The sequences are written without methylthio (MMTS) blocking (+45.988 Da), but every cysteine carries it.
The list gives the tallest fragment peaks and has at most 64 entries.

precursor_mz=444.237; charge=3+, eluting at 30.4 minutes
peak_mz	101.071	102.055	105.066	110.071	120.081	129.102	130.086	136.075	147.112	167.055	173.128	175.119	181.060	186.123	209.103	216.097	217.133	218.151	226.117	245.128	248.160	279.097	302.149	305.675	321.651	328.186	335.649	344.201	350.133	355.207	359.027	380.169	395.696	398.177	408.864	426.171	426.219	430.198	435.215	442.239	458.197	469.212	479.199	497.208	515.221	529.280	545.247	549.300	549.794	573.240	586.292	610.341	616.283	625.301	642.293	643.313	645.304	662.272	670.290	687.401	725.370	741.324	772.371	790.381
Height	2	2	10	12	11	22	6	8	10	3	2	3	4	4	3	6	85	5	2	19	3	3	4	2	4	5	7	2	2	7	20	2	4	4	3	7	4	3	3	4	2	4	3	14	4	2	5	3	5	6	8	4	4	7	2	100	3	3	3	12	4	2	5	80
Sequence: SQQDGKPQITTK
Assignment confidence: 90%
Could also be: none in contention
Modifications: none | Chemical formula: C55H95N17O21 | Monoisotopic mass: 1329.6888 Da | Share of listed intensity explained: 12% | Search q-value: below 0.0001 | Protein match: Bud site selection protein RAX1 (RAX1, Q08760) | Protein's organism: Saccharomyces cerevisiae
Peak labels:
  101.071 immonium Q
  129.102 y1-H2O
  130.086 y1-NH3
  147.112 y1
  216.097 b2
  248.160 y2
  344.201 y6++
  549.300 y10-H2O++
  549.794 y10-NH3++
  687.401 y6
Probably co-isolated: YDALHNR/2 at m/z 444.72, with y1 175.119, b2 279.097, b3 350.133, y3 426.219, y5 610.341, y6 725.370

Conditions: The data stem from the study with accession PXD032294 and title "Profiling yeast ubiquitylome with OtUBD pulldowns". Sample species: Saccharomyces cerevisiae. Recorded for this sample: material: whole cell lysate, affinity pulldown eluate; medium: YPD; time: mid-exponential phase. Protease used: trypsin. MS/MS acquired on Q Exactive.